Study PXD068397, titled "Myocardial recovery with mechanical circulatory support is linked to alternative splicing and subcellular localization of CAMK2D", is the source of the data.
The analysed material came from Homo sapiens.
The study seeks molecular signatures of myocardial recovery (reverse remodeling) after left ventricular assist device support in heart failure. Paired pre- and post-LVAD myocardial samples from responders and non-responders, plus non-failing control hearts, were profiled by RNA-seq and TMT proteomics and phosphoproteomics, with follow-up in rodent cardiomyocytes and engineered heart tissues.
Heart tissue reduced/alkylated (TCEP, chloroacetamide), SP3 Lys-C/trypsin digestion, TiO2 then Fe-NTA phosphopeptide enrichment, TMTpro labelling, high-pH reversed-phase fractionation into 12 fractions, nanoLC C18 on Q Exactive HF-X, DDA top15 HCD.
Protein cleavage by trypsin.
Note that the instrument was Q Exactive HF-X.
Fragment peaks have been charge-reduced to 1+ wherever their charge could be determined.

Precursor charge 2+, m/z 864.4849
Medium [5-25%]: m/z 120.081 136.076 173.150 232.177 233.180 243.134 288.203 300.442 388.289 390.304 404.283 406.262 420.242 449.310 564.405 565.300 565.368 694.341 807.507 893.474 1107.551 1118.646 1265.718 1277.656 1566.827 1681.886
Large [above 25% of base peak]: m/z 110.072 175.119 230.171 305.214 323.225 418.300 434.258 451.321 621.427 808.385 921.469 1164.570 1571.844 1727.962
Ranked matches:
  [TMTpro]-EMENLWGIK[TMTpro] (prob. 0.99)
Modified residues: a TMTpro tag on the N-terminus and a TMTpro tag on K9; Molecular formula: C66[13C]14H128N14[15N]4O21S; Calculated monoisotopic mass: 1726.9573 Da; Matched intensity: 49%; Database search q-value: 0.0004; Protein match: Intermembrane lipid transfer protein VPS13C (VPS13C, Q709C8); Organism: Homo sapiens; Residues the ladder does not order: none
What each peak is: y1 = 451.321, y2 = 564.405, y3 = 621.427, y4 = 807.507, b1 = 434.258, b2 = 565.300, b3 = 694.341, b4 = 808.385, b5 = 921.469, b6 = 1107.551, b7 = 1164.570, b8 = 1277.656, a1 = 406.262, a5 = 893.474, precursor = 1727.962, cleaved tag = 305.214